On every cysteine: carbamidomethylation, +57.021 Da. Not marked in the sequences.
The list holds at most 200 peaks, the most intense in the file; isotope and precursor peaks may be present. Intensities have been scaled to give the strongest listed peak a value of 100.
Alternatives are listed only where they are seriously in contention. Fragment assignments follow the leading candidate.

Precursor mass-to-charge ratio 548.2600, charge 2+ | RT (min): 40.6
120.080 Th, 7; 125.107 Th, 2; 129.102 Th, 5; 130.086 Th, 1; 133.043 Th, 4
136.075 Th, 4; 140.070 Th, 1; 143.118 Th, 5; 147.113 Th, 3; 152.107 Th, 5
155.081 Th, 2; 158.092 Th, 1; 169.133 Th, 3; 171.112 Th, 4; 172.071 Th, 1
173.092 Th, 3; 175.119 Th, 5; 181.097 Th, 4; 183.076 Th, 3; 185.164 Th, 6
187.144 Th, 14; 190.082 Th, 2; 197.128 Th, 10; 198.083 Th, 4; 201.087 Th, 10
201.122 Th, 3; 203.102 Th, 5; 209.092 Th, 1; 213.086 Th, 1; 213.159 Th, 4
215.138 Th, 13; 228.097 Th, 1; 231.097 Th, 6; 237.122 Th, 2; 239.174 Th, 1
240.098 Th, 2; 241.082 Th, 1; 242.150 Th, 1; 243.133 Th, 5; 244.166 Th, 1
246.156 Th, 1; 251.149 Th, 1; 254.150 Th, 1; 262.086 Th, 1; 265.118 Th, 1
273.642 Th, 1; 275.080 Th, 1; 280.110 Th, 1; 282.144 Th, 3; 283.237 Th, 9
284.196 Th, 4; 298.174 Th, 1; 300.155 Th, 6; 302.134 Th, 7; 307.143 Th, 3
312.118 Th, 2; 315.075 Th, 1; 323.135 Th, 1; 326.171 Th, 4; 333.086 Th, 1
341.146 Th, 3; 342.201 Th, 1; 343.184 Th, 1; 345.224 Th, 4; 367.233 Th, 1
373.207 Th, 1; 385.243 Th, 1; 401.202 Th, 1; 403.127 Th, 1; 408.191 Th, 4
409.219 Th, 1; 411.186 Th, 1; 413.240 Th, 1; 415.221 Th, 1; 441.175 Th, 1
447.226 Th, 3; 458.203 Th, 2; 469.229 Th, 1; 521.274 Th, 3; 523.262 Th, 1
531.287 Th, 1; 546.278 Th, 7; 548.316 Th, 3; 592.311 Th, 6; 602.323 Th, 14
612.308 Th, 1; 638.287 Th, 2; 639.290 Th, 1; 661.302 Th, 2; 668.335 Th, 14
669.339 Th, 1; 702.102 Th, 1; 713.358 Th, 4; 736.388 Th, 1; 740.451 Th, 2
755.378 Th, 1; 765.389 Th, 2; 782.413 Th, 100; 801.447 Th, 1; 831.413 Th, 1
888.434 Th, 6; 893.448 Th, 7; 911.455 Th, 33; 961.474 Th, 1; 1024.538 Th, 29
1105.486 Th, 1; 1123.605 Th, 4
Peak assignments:
y1	147.113
y2	307.143
y3	408.191
y4	521.274
y5	592.311
y6	755.378
b2	240.098
b3	341.146
y1-18	129.102
y1-17	130.086
b3-18	323.135
Imm-C(cam)	133.043
Imm-Y	136.075
ID: [Gln->pyro-Glu]-QQTYAITCK
Assignment confidence: highly likely
Modified residues: cyclisation to pyroglutamate on the N-terminus; Error: -1.1 ppm; Bond coverage: 7 of 8

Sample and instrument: The sample under study is from Schistosoma mansoni. Experimental condition: material: esophageal fragment of adult worm; time: adult, 45 days after mouse infection. The protease here was trypsin. The instrument used was Q Exactive HF.